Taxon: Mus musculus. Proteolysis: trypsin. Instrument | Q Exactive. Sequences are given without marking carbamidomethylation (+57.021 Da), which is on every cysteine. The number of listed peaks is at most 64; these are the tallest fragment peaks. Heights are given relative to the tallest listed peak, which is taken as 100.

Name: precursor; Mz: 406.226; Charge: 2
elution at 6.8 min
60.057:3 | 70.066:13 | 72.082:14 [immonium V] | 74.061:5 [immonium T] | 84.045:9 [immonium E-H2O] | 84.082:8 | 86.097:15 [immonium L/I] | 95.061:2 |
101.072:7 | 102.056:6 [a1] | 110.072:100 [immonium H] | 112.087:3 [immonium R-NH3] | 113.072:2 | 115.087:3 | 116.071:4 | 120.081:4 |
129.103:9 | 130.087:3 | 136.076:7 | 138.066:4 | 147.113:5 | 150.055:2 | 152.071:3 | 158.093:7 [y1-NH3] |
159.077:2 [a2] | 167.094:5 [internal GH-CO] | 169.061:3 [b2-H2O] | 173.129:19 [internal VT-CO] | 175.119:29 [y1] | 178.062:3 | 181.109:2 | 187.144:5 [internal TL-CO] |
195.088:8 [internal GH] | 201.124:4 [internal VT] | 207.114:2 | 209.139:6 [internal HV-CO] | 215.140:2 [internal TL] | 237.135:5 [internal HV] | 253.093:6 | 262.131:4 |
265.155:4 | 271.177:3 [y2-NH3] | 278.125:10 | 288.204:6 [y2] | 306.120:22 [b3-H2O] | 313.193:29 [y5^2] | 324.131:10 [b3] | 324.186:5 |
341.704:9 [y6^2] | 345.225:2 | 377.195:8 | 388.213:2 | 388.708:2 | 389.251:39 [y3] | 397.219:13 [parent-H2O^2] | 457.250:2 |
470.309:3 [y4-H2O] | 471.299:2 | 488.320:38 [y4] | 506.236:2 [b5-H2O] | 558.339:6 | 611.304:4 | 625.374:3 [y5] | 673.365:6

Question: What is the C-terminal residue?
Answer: Arginine, i.e. R.

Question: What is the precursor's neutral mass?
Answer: Neutral mass: 810.437 Da; formula: (m/z − 1.00728) × 2.

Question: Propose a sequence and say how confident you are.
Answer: EGHVTLR
ID confidence: confident
Alternative assignments: none found

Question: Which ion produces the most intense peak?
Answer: m/z 110.072 corresponds to immonium H, i.e. the immonium ion of histidine.

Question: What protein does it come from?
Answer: Laminin subunit alpha-5 (Lama5, Q61001), residues 3182 to 3188; the same sequence is also encoded elsewhere (other genes: 2).

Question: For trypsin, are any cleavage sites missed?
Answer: It has none.

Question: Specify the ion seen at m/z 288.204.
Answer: The peak at m/z 288.204 belongs to y2, i.e. the last 2 residues (LR), charge 1+.